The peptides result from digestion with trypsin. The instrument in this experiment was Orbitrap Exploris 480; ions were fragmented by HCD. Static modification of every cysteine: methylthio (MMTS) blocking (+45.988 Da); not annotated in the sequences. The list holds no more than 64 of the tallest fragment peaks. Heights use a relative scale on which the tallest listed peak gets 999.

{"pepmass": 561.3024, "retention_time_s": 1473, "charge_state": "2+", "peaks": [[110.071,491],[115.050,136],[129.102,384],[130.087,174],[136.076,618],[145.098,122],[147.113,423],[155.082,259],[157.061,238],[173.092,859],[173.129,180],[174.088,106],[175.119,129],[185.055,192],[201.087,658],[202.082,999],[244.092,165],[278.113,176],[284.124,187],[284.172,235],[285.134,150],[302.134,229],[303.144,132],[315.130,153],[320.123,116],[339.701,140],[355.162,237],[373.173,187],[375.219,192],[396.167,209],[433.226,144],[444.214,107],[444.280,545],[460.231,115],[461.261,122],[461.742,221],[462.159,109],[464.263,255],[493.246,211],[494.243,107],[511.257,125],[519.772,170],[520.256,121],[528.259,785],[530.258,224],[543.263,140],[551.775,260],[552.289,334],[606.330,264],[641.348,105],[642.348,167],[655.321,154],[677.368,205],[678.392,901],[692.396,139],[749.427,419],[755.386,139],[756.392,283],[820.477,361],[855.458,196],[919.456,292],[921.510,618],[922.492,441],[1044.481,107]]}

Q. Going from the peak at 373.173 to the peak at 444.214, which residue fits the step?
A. For a gap of 71.041, the match is alanine (A), with residue mass 71.037.

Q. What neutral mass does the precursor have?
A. 1120.590 Da. Working: subtract the proton mass 1.00728 from the m/z, then multiply by 2.

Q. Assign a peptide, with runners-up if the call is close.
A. AETAAPHPSLK
P(correct): 0.99
Competing matches: nothing close

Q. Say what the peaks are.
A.
immonium H 110.071
y1-H2O 129.102
y1-NH3 130.087
y1 147.113
a2 173.092
b2 201.087
b3-H2O 284.124
b3 302.134
y6^2+ 339.701
b4-H2O 355.162
b4 373.173
y7^2+ 375.219
b5 444.214
y4 444.280
y9^2+ 461.261
prec-H2O^2+ 552.289
y6 678.392
y7 749.427
y8 820.477
y9 921.510

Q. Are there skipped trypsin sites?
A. No missed sites.

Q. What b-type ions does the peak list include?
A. b2, b3, b4 and b5.

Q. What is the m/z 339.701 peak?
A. The signal at m/z 339.701 corresponds to y6^2+, namely the last 6 residues (PHPSLK), charge 2+.

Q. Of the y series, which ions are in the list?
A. y1, y4, y6, y7, y8 and y9.